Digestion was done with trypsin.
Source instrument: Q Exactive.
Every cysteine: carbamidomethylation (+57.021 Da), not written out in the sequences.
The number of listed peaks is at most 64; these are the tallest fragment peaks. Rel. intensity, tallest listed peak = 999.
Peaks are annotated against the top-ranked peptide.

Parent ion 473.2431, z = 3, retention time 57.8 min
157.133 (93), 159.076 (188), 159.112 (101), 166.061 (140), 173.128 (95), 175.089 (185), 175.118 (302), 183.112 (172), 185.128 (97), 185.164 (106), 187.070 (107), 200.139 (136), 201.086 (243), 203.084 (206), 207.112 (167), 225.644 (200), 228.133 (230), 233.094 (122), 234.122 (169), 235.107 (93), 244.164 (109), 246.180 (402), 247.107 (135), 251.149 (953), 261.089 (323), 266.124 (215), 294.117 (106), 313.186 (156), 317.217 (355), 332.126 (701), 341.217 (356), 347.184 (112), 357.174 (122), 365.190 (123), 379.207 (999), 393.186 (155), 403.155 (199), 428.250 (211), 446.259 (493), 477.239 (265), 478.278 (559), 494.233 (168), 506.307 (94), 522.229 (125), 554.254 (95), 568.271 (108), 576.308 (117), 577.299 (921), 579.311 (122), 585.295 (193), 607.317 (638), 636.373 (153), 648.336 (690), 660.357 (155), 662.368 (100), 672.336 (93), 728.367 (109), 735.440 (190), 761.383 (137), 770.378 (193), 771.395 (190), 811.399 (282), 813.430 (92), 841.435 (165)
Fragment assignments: 379.207 = b(3); 251.149 = b(2); 577.299 = y(5); 332.126 = internal AME; 648.336 = y(6); 607.317 = b(5); 478.278 = b(4); 446.259 = y(4); 246.180 = y(2); 317.217 = y(3); 261.089 = internal ME; 811.399 = y(7); 201.086 = internal EA; 228.133 = internal QV; 266.124 = internal HQ; 428.250 = y(4)-H2O; 203.084 = internal AM; 770.378 = b(6); 175.089 = internal AM-CO; 494.233 = internal HQVE; 207.112 = internal YA-CO; 200.139 = internal QV-CO; 365.190 = internal HQV; 357.174 = internal QVE; 233.094 = internal ME-CO; 159.112 = y(3)++; 235.107 = internal YA
Sequence: IHQVEYAMEAVK
Posterior probability: 0.99
Competing matches: nothing close
Modified residues: none | Chemical formula: C63H100N16O19S | Theoretical neutral mass: 1416.7071 Da | Error: +0.2 ppm | Bonds covered: 9 of 11 | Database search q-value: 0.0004 | Observed mass: 1416.707 Da | Order not shown by the fragments: I1-H2, V11-K12